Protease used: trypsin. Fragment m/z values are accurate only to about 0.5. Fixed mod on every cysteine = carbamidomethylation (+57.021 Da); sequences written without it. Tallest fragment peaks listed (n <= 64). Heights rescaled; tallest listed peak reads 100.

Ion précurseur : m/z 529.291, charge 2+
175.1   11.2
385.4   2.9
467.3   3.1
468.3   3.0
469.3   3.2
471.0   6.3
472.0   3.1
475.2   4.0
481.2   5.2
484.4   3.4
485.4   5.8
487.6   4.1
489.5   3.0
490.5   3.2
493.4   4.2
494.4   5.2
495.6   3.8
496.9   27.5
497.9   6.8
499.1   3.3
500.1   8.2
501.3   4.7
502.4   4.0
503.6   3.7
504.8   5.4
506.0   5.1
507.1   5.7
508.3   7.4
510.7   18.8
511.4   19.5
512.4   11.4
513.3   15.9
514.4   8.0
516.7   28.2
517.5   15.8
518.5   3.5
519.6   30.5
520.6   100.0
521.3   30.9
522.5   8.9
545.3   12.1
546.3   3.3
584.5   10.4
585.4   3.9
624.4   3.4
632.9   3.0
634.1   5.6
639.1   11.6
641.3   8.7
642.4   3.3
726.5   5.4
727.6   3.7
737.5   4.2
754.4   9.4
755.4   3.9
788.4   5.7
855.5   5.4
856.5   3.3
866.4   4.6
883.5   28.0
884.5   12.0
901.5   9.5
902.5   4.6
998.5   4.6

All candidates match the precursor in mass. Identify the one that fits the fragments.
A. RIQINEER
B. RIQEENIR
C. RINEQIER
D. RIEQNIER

C fits best.

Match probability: 99%
Explained peaks:
175.1 y1
513.3 b4
520.6 parent-H2O^2
545.3 y4
546.3 y4 iso1
624.4 b5-NH3
641.3 b5
642.4 b5 iso1
726.5 a6
737.5 b6-NH3
754.4 b6
755.4 b6 iso1
788.4 y6
855.5 a7
866.4 b7-NH3
883.5 b7
901.5 y7
902.5 y7 iso1